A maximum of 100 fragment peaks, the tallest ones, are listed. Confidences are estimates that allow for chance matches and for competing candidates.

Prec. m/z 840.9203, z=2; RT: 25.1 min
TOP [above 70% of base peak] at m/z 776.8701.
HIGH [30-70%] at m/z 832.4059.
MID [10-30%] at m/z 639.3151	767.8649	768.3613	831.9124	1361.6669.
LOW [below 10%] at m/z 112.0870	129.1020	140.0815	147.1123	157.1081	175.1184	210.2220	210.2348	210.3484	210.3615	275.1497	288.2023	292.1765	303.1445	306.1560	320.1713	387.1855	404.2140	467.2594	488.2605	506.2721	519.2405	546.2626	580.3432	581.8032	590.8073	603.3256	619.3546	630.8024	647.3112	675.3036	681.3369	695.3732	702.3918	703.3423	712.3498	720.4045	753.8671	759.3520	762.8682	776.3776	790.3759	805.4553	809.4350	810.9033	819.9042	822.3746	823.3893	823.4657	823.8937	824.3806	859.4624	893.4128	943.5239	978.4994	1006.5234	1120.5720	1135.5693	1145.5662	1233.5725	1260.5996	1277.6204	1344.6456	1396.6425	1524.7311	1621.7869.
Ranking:
1. RYPEEFALRDQEK (confidence 0.99)
Mods: none | Mass error: -0.4 ppm | Matched intensity: 54% | Backbone bonds with an ion: 10 of 12 | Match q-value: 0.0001 | Source protein: 6-phosphofructo-2-kinase/fructose-2,6-bisphosphatase 2 (PFKFB2, O60825) | Residues: 343-355 | Protein's organism: Homo sapiens | Observed mass: 1679.826 Da | Residues whose order the peaks leave open: P3-E4, L8-R9
Peak labels:
112.0870  R-NH3 immonium
129.1020  y1-H2O
147.1123  y1
292.1765  a2
303.1445  b2-NH3
320.1713  b2
387.1855  y3-NH3
404.2140  y3
519.2405  y4
546.2626  b4
581.8032  b9++
630.8024  b10-NH3++
639.3151  b10++
647.3112  a5
675.3036  b5
681.3369  y11++
703.3423  b11++
753.8671  y12-H2O++
759.3520  b12-NH3++
762.8682  y12++
767.8649  b12++
768.3613  b12++ M+1
822.3746  b6
831.9124  parent-H2O++
832.4059  parent-NH3++
859.4624  y7
893.4128  b7
1006.5234  y8
1135.5693  y9
1145.5662  b9-NH3
1260.5996  b10-NH3
1277.6204  b10
1344.6456  y11-NH3
1361.6669  y11
1524.7311  y12

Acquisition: The sample is from Homo sapiens. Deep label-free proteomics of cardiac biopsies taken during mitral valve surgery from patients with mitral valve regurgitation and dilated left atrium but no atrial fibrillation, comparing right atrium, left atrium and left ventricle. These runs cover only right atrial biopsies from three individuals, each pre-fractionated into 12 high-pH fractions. The proteins underwent trypsin digestion. How were the spectra acquired? On Q Exactive, using HCD.